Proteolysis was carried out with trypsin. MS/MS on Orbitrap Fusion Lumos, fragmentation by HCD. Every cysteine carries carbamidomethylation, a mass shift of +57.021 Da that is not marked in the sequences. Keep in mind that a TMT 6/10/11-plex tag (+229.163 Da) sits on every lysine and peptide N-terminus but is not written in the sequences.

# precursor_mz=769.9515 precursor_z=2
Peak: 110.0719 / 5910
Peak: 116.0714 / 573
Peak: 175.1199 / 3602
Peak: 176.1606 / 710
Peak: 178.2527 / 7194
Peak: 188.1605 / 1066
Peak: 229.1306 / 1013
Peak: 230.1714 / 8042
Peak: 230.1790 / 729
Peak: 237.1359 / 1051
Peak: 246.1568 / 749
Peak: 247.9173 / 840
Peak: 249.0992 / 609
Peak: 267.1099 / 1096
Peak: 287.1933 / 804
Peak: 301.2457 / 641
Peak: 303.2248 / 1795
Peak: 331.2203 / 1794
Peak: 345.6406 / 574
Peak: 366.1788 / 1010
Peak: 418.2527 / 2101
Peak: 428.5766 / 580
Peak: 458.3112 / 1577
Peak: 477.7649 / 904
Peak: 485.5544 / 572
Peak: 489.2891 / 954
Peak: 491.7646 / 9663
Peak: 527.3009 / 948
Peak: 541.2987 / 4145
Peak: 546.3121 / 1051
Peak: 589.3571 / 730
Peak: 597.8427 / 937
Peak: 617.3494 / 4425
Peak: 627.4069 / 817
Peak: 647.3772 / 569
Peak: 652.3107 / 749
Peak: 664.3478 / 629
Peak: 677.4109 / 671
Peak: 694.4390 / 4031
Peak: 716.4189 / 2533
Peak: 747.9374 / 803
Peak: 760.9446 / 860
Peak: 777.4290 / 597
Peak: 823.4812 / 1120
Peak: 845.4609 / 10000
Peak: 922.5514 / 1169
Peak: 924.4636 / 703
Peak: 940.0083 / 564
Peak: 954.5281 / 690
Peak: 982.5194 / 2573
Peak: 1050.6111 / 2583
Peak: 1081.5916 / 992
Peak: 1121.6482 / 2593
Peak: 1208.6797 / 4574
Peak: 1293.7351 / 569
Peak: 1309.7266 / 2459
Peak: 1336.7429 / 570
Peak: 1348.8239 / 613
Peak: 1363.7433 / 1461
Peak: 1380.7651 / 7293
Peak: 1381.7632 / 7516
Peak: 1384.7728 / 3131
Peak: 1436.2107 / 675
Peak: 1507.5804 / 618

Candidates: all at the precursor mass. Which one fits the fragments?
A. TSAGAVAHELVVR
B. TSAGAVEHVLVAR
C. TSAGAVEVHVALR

The answer is B.

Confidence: 99%
Ions assigned: 110.07 -> Imm-H, 175.12 -> y1, 229.13 -> y2-NH3, 230.17 -> cleaved tag, 237.14 -> HV internal, 246.16 -> y2, 249.10 -> EH-H2O internal, 267.11 -> EH internal, 303.22 -> a1, 331.22 -> b1, 366.18 -> VEH internal, 418.25 -> b2, 458.31 -> y4, 489.29 -> b3, 491.76 -> b8²⁺, 541.30 -> b9²⁺, 546.31 -> b4, 589.36 -> a5, 597.84 -> b10²⁺, 617.35 -> b5, 647.38 -> b11²⁺, 677.41 -> y6-NH3, 694.44 -> y6, 716.42 -> b6, 760.94 -> precursor-H2O²⁺, 823.48 -> y7, 845.46 -> b7, 922.55 -> y8, 954.53 -> a8, 982.52 -> b8, 1050.61 -> y10, 1081.59 -> b9, 1121.65 -> y11, 1208.68 -> y12, 1293.74 -> b11